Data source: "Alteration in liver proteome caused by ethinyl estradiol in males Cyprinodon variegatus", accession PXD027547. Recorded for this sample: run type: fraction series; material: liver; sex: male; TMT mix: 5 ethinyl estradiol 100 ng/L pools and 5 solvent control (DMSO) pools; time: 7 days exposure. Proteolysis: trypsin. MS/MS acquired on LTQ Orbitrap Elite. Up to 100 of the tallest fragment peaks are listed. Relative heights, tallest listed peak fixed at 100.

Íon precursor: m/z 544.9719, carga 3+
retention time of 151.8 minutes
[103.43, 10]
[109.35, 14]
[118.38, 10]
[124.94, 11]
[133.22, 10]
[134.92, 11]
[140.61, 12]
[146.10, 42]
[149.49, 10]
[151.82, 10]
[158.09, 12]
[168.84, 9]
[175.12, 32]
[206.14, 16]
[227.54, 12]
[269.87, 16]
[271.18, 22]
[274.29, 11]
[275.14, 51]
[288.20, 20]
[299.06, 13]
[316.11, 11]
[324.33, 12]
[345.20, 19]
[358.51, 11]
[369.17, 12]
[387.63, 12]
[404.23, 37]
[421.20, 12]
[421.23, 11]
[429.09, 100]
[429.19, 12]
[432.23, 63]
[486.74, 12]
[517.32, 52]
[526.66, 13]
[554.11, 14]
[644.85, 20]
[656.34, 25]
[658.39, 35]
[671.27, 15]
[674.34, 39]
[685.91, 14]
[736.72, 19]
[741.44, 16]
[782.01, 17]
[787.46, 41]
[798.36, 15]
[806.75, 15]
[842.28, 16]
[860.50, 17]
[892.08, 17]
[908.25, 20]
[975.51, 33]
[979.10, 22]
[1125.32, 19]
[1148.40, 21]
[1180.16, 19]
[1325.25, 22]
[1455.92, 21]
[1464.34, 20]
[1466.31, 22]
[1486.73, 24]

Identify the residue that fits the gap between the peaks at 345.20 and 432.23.
Gap: 87.03 | Match: serine (S) | Residue mass: 87.03

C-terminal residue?
That is arginine (R).

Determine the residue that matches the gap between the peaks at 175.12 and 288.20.
Measured gap 113.08 versus residue mass 113.08: a match to leucine or isoleucine (L/I).

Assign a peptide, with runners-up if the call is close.
#1 (+229.16)-DSLITSLQEELR (prob. 99%)

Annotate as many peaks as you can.
158.09: y1-NH3; 175.12: y1; 271.18: y2-NH3; 288.20: y2; 345.20: b1; 404.23: a2; 432.23: b2; 517.32: a3; 644.85: y11++; 656.34: y5-H2O; 658.39: b4; 674.34: y5; 741.44: b5-H2O; 975.51: y8

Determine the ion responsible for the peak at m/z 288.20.
At m/z 288.20 the ion is y2, which denotes the last 2 residues (LR), charge 1+.

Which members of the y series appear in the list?
y1, y2, y5, y8 and y11.

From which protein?
Ribosome binding protein 1a (A0A3Q2ECP7), residues 769 to 780 (shared; other genes: 1).